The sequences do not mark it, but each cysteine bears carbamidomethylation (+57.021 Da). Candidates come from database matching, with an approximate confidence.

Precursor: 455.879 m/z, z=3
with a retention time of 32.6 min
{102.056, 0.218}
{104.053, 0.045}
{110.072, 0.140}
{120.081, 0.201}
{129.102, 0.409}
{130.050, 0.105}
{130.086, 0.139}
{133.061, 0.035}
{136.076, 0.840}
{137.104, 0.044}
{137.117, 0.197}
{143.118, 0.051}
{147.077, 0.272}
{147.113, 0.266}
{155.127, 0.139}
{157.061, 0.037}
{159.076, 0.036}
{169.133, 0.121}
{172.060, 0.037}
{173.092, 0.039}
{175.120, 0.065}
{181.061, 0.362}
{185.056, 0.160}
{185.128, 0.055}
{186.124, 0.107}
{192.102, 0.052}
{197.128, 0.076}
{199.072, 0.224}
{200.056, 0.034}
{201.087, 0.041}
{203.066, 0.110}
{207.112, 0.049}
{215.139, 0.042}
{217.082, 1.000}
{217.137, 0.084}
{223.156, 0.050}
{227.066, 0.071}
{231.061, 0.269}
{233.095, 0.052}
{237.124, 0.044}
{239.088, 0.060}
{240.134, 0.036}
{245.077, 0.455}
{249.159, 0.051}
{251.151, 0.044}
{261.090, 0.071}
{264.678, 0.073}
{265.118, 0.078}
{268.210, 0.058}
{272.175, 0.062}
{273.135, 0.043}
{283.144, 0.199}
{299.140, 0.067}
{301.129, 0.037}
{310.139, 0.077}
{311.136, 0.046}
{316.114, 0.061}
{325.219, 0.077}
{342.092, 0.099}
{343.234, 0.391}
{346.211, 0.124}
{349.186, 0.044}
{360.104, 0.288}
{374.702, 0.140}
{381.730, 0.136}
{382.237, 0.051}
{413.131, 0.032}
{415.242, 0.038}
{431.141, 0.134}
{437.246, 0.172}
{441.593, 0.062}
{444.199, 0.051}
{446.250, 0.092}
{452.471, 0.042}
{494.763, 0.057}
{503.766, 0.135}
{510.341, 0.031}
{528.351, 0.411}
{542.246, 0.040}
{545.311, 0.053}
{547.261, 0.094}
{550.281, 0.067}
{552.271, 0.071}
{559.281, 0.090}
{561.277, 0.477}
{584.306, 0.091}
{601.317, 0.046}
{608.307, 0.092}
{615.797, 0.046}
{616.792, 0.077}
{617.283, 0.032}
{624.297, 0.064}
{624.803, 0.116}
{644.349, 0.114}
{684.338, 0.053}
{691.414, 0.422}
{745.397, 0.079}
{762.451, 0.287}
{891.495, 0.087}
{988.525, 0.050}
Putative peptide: DEDDEAYGKPVK (99%)
Modified residues: none
Elemental formula: C58H88N14O24
Matched intensity: 60%
Protein: Choline transporter-like protein 4 (SLC44A4, Q53GD3)
Location: 7-18
Observed mass: 1364.615 Da
Order not fixed by the main ion series: D1-E2, G8-K9, P10-V11
What each peak is:
imm. E: 102.056
y1-H2O: 129.102
y1-NH3: 130.086
imm. Y: 136.076
y1: 147.113
int(PV-CO): 169.133
int(EA-CO): 173.092
int(GK): 186.124
int(PV): 197.128
int(EA): 201.087
int(DD-CO): 203.066
a2: 217.082
b2-H2O: 227.066
int(DD): 231.061
b2: 245.077
y5++: 264.678
int(DEA): 316.114
b3-H2O: 342.092
y3: 343.234
y6++: 346.211
int(YGK): 349.186
b3: 360.104
y7++: 381.730
int(DDEA): 431.141
y8-H2O++: 437.246
y8++: 446.250
y9-H2O++: 494.763
y9++: 503.766
y5: 528.351
y10-H2O++: 552.271
y10++: 561.277
y11-H2O++: 616.792
y11-NH3++: 617.283
y6: 691.414
y7: 762.451
y8: 891.495

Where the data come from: The sample derives from Homo sapiens. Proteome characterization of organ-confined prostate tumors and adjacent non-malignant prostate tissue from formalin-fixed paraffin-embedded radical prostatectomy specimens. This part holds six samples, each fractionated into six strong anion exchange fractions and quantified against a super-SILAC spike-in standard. Proteins were subjected to digestion with trypsin. Precursors were fragmented using HCD.